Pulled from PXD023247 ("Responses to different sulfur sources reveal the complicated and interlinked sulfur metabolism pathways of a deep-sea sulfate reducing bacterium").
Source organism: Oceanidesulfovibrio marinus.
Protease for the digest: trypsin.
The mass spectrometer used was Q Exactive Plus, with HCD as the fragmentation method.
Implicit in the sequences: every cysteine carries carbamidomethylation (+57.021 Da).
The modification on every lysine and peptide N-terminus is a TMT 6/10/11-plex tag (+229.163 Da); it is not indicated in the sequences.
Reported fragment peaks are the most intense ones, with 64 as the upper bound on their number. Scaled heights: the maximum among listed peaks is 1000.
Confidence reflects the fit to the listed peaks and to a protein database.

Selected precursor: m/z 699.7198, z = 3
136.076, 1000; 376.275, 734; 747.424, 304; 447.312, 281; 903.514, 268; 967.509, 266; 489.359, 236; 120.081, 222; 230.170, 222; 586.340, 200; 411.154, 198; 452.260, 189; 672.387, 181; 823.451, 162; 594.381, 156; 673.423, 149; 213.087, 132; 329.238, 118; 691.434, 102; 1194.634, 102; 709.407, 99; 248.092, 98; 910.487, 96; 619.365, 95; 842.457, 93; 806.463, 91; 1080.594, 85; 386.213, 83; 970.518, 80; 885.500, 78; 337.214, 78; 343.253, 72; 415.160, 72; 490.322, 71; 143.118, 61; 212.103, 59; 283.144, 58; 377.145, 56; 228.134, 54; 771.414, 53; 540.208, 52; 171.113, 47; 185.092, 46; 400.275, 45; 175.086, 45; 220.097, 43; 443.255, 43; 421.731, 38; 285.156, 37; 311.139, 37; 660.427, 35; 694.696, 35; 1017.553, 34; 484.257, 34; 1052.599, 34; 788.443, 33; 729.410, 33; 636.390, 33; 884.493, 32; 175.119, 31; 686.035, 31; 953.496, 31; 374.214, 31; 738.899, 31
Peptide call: LFEQYGLNPDW[Oxidation]LK, 0.90
Modifications: oxidation on W11
Calculated monoisotopic mass: 2096.1348 Da
Protein: Helix-turn-helix transcriptional regulator (DQK91_01655, A0A6P1ZLK0)
Observed mass: 2096.138 Da
Order not shown by the fragments: none
Annotated peaks:
136.076, 1000 (imm. Y); 376.275, 734 (y1); 747.424, 304 (b4); 447.312, 281 (?); 903.514, 268 (y5); 967.509, 266 (b6); 489.359, 236 (y2); 120.081, 222 (imm. F); 230.170, 222 (whole tag); 586.340, 200 (?); 411.154, 198 (?); 452.260, 189 (y5²⁺); 672.387, 181 (?); 823.451, 162 (?); 594.381, 156 (?); 673.423, 149 (y3-H2O); 213.087, 132 (int PD); 329.238, 118 (?); 691.434, 102 (y3); 1194.634, 102 (b8); 709.407, 99 (?); 248.092, 98 (?); 910.487, 96 (b5); 619.365, 95 (b3); 842.457, 93 (?); 806.463, 91 (y4); 1080.594, 85 (b7); 386.213, 83 (?); 970.518, 80 (?); 885.500, 78 (y5-H2O); 337.214, 78 (?); 343.253, 72 (b1); 415.160, 72 (int PDW[Oxidation]); 490.322, 71 (b2); 143.118, 61 (int GL-CO); 212.103, 59 (int NP); 283.144, 58 (?); 377.145, 56 (?); 228.134, 54 (int LN); 771.414, 53 (?); 540.208, 52 (?); 171.113, 47 (int GL); 185.092, 46 (int PD-CO); 400.275, 45 (?); 175.086, 45 (?); 220.097, 43 (?); 443.255, 43 (y5-H2O²⁺); 421.731, 38 (?); 285.156, 37 (int GLN); 311.139, 37 (?); 660.427, 35 (?); 694.696, 35 (?); 1017.553, 34 (y6); 484.257, 34 (?); 1052.599, 34 (a7); 788.443, 33 (y4-H2O); 729.410, 33 (b4-H2O); 636.390, 33 (?); 884.493, 32 (?); 175.119, 31 (?); 686.035, 31 (?); 953.496, 31 (?); 374.214, 31 (?); 738.899, 31 (?)